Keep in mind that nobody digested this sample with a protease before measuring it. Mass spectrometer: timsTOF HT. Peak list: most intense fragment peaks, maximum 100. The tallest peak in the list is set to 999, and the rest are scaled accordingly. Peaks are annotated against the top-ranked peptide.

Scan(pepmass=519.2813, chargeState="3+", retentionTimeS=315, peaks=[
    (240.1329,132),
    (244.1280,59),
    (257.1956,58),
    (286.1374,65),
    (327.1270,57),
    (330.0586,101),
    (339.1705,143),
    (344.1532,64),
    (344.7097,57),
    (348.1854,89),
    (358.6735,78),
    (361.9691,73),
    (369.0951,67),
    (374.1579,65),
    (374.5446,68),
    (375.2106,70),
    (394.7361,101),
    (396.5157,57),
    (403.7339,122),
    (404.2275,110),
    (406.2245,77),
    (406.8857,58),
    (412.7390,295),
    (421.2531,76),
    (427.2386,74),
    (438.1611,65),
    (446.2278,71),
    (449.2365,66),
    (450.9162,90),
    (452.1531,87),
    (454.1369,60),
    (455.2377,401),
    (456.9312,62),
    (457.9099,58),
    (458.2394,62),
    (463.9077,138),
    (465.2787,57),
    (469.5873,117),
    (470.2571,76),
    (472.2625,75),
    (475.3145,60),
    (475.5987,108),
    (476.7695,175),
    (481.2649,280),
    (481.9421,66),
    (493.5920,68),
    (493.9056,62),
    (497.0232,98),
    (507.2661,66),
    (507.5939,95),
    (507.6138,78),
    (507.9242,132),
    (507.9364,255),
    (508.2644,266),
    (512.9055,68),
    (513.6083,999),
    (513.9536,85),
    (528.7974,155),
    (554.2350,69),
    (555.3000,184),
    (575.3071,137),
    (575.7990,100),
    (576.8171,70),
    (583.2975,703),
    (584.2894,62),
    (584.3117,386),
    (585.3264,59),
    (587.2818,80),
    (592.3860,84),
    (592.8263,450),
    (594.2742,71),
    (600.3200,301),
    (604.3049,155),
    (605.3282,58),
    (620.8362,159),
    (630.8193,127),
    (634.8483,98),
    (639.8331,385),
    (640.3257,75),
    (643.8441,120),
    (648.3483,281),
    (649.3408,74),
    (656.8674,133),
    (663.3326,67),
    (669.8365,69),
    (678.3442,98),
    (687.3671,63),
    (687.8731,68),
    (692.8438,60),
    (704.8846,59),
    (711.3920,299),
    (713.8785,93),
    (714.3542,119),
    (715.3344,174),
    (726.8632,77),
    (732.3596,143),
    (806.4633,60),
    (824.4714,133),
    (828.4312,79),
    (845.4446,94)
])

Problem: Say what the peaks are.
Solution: y2-NH3 (244.1280), b7-H2O++ (403.7339), b7-NH3++ (404.2275), b7++ (412.7390), a4 (427.2386), b4 (455.2377), b8++ (476.7695), precursor-NH3+++ (513.6083), a5 (555.3000), b10-H2O++ (575.3071), b10-NH3++ (575.7990), b5 (583.2975), b10++ (584.3117), y5-NH3 (587.2818), y5 (604.3049), y11-H2O++ (634.8483), b11-NH3++ (639.8331), y11++ (643.8441), b11++ (648.3483), b6 (711.3920), y6-H2O (714.3542), y6-NH3 (715.3344), y6 (732.3596), b7-H2O (806.4633), b7 (824.4714), y7-NH3 (828.4312), y7 (845.4446)

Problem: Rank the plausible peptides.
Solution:
  (ac)-ARGQQKIQSQQKN (0.99)

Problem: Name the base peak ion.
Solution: That peak, m/z 513.6083, is precursor-NH3+++: the whole peptide after loss of ammonia.

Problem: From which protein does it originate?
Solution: Zinc finger protein 706 (Znf706, Q9D115), residues 2 to 14.

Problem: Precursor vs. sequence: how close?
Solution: -0.4 ppm, based on a calculated m/z of 519.2815.

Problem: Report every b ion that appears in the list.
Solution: b4, b5, b6, b7, b8, b10 and b11.